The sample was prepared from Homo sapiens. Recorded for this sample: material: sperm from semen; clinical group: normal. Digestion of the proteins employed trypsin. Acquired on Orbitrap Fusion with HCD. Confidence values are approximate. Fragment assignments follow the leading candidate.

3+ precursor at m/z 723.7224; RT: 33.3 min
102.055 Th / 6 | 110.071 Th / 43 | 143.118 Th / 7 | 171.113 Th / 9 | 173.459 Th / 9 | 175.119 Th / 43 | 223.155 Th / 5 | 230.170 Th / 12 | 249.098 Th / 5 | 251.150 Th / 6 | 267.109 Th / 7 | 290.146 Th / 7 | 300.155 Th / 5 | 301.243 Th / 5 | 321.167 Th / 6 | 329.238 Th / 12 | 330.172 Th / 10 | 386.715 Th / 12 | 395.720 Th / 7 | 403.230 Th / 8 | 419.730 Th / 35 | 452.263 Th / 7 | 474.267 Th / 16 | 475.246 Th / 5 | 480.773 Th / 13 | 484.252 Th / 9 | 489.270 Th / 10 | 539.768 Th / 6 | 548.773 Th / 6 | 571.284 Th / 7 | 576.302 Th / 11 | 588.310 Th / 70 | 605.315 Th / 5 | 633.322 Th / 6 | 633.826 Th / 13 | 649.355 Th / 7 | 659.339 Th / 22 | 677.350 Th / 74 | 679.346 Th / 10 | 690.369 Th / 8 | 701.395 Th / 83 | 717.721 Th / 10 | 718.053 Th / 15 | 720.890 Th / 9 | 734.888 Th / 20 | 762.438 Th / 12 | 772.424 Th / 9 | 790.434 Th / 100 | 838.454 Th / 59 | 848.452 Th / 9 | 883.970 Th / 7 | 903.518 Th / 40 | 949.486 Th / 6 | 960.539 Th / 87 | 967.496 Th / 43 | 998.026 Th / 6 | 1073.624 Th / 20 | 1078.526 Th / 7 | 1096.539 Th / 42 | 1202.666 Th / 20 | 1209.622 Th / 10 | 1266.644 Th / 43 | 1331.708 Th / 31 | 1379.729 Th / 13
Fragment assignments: 175.119 y1 +R | 290.146 y2 +D | 403.230 y3 +L | 474.267 y4 +A | 588.310 y5 +N | 701.395 y6 +L | 838.454 y7 +H | 419.730 y7++ | 967.496 y8 +E | 484.252 y8++ | 1096.539 y9 +E | 548.773 y9++ | 1209.622 y10 +L | 605.315 y10++ | 1266.644 y11 +G | 633.826 y11++ | 1379.729 y12 +L | 690.369 y12++ | 329.238 b1 +(tmt)-V | 489.270 b2 +C(cam) | 576.302 b3 +S | 677.350 b4 +T | 790.434 b5 +L | 903.518 b6 +L | 960.539 b7 +G | 1073.624 b8 +L | 1202.666 b9 +E | 1331.708 b10 +E | 734.888 b11++ +H | 848.452 b13++ +LN | 883.970 b14++ +A | 998.026 b16++ +LD | 571.284 y5-NH3 | 949.486 y8-H2O | 475.246 y8-H2O++ | 1078.526 y9-H2O | 539.768 y9-H2O++ | 659.339 b4-H2O | 772.424 b5-H2O | 301.243 a1 | 649.355 a4 | 762.438 a5 | 717.721 prec-H2O+++ | 718.053 prec-NH3+++ | 143.118 int. LG-CO | 171.113 int. LG | 223.155 int. HL-CO | 249.098 int. EH-H2O | 251.150 int. HL | 267.109 int. EH | 300.155 int. GLE | 102.055 imm E | 110.071 imm H | 230.170 intact tag
Candidate: (tmt)-VC(cam)STLLGLEEHLNALDR, probability 0.99
Mods: a TMT 6/10/11-plex tag on the N-terminus and carbamidomethylation on C2
Precursor error: -0.4 ppm
Explained intensity: 93%
Cleavages seen: 16 of 16
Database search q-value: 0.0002
Protein's organism: Homo sapiens
Neutral mass: 2168.145 Da
Order not fixed by the main ion series: none